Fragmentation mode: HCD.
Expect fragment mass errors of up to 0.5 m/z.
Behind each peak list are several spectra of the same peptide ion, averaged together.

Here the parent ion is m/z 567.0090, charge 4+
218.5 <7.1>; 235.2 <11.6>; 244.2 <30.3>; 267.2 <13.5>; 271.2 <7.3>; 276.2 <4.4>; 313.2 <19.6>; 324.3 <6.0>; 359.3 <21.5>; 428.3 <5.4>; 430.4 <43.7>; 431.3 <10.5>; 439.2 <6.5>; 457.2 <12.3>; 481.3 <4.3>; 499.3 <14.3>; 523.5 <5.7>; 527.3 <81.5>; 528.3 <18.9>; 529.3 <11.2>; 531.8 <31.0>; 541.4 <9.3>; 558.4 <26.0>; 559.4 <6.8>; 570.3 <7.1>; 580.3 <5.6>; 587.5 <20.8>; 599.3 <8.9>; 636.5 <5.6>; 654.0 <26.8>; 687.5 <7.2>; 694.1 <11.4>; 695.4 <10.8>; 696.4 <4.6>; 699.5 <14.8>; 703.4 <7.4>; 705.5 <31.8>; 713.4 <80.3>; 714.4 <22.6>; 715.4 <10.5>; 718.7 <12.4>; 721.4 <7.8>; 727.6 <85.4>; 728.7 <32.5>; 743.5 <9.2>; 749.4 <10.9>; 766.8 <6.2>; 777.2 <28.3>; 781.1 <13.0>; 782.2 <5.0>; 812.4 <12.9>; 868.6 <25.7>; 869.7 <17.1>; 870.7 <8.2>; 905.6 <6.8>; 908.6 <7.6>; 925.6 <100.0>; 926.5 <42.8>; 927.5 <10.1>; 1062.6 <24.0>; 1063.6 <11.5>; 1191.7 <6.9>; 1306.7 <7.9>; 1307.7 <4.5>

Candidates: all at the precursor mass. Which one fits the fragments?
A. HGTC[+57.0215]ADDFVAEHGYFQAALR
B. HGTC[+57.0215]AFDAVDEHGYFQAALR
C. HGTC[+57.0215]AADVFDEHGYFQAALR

Best fit: C

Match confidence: confident
Labelled peaks:
y2-17 271.2
y3 359.3
a4 428.3
y4 430.4
y4 isotope 431.3
a5 499.3
b5 527.3
b5 isotope 528.3
y9^2 531.8
y5-17 541.4
y5 558.4
y5 isotope 559.4
y10-18^2 587.5
y11^2 654.0
y6-18 687.5
b7-18 695.4
b7-18 isotope 696.4
b13^2 699.5
y6 705.5
b7 713.4
b7 isotope 714.4
y12^2 727.6
y13^2 777.2
b14^2 781.1
b8 812.4
y7 868.6
y7 isotope 869.7
y16^2 905.6
y8-17 908.6
y8 925.6
y8 isotope 926.5
y9 1062.6
y9 isotope 1063.6
y10 1191.7
y11 1306.7
y11 isotope 1307.7